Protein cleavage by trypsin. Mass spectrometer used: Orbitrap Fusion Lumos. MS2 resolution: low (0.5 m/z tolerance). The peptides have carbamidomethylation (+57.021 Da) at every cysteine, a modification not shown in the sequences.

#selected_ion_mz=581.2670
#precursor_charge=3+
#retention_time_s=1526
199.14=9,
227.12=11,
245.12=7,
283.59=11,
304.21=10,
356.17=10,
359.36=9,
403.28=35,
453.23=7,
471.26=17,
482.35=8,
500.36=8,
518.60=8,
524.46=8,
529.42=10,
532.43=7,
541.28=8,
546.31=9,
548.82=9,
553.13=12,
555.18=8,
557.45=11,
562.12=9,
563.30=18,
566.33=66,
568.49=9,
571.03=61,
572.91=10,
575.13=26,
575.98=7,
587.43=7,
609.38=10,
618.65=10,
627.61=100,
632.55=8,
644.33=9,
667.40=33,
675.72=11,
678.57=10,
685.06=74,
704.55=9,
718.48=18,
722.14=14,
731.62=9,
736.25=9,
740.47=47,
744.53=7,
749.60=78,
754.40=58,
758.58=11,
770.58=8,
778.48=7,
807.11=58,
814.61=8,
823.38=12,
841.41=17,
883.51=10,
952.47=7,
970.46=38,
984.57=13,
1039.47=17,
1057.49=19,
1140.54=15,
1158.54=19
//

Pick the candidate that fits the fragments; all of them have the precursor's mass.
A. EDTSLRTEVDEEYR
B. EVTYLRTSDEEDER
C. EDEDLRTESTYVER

It is C, EDEDLRTESTYVER. Matched b and y ion counts: 5 for A, 3 for B and 16 for C.

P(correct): 99%
Fragment ions: y2 304.21, y3 403.28, y4 566.33, y5 667.40, y6 754.40, y7 883.51, y8 984.57, y9 1140.54, y9^2 571.03, y10^2 627.61, y11^2 685.06, y12^2 749.60, y13^2 807.11, b2 245.12, b2-H2O 227.12, b3-H2O 356.17, b4-H2O 471.26, b7-H2O 841.41, b8-H2O 970.46, b9-H2O 1057.49, b9-H2O^2 529.42, b10-H2O 1158.54, y12-H2O^2 or b6-H2O 740.47